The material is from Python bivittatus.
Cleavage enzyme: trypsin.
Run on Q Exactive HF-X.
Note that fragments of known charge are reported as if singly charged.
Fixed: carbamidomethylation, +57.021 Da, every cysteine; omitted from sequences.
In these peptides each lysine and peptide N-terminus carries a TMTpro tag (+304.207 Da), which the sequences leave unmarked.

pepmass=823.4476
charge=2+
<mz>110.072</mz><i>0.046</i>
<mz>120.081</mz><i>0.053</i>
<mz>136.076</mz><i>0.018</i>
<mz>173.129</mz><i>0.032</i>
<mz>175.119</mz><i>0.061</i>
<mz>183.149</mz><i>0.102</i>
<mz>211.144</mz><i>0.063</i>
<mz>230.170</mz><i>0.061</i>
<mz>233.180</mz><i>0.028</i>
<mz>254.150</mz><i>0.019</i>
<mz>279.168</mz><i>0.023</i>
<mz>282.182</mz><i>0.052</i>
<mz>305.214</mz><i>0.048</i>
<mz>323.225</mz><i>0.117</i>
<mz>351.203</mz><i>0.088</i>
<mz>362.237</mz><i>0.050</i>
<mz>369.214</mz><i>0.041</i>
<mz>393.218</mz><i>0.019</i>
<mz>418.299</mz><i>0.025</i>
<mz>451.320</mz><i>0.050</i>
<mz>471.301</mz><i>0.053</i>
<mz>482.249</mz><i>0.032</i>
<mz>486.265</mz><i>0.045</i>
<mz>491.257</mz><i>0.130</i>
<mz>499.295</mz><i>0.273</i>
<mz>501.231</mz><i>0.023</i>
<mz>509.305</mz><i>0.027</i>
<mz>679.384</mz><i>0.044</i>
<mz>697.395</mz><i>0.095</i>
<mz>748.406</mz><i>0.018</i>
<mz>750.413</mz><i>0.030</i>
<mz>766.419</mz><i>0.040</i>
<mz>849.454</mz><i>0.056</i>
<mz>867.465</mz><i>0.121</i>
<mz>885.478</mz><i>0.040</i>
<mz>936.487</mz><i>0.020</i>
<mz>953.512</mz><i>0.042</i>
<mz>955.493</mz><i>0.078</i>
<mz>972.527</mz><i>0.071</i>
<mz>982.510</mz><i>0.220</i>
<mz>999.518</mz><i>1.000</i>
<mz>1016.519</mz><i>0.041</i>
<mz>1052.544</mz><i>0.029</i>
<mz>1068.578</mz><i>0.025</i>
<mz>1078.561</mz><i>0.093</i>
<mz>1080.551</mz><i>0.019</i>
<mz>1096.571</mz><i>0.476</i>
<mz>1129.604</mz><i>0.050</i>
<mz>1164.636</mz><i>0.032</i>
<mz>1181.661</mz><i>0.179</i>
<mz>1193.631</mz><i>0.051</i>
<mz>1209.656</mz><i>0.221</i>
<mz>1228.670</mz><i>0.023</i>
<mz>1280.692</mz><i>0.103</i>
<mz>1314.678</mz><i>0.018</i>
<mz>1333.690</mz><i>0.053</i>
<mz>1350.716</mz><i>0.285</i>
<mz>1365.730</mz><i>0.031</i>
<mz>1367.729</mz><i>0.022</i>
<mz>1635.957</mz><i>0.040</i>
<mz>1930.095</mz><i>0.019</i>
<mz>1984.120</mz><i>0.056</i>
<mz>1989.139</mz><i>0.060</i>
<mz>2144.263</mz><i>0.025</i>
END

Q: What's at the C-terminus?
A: Phenylalanine, written F.

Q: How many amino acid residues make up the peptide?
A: Peptide length = 13 residues.

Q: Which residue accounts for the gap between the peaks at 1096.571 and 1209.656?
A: That is a gap of 113.085, so it matches leucine or isoleucine (L/I) (residue mass 113.084).

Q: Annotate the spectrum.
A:
* 279.168 = y2 +IF
* 362.237 = b1 +G
* 499.295 = b2 +H
* 697.395 = b4 +PT
* 885.478 = b6 +ST
* 999.518 = b7 +N
* 1096.571 = b8 +P
* 1209.656 = b9 +I
* 1280.692 = b10 +A
* 1367.729 = b11 +S
* 679.384 = b4-H2O
* 766.419 = b5-H2O
* 867.465 = b6-H2O
* 491.257 = b7-H2O 2+
* 1078.561 = b8-H2O
* 471.301 = a2
* 1068.578 = a8
* 1181.661 = a9
* 183.149 = internal PI-CO
* 211.144 = internal PI
* 282.182 = internal PIA
* 369.214 = internal PIAS
* 501.231 = internal PTSTN
* 110.072 = Imm-H
* 120.081 = Imm-F
* 305.214 = tag ion

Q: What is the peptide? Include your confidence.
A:
1. GHPTSTNPIASIF | near certain, 99%

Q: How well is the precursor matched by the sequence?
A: Calc. m/z 823.4471, error +0.6 ppm.

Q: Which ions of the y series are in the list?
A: y2.

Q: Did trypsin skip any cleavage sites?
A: Count: 0.

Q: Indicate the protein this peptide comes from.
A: Isocitrate dehydrogenase [NADP] (IDH2, A0A9F2R1W4), residues 309 to 321.